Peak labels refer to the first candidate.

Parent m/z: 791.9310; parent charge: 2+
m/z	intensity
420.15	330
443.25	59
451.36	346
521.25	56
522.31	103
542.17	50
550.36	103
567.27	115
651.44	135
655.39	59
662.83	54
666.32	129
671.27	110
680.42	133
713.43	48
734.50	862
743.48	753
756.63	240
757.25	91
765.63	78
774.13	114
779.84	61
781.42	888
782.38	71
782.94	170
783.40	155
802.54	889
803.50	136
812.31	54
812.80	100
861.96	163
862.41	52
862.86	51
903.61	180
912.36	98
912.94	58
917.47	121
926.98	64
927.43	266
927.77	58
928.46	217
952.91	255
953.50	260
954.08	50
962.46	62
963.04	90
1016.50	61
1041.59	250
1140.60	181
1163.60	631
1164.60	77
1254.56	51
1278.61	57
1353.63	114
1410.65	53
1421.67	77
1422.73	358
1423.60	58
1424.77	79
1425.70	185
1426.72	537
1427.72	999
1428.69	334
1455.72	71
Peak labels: b1 420.15 | y4 443.25 | y5 542.17 | b2 567.27 | y6 655.39 | b3 666.32 | b10^2 734.50 | b4 781.42 | b4 iso1 782.38 | precursor-18^2 782.94 | y7 802.54 | y7 iso1 803.50 | y8 917.47 | y9 1016.50 | b6 1041.59 | b7 1140.60 | y10 1163.60 | y10 iso1 1164.60 | b8 1254.56
Rank 1: (tmtpro)-DFVDFIVNGRP
Posterior probability: 99%
Not ruled out: none close
Modified residues: a TMTpro tag on the N-terminus; Monoisotopic mass: 1581.8476 Da; Matched intensity: 40%; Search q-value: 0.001; Observed mass: 1581.847 Da; Termini: one end was not made by the enzyme; Order not fixed by the main ion series: G9-R10

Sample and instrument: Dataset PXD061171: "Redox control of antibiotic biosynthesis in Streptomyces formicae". Sample origin: Streptomyces formicae. Sample conditions: material: whole-cell biomass; medium: SFM agar; time: 5 days growth. Enzymatic digestion was performed using trypsin. Instrument used: Orbitrap Eclipse. Fragmentation used: CID. The fragment scans are low resolution (about ±0.5 m/z).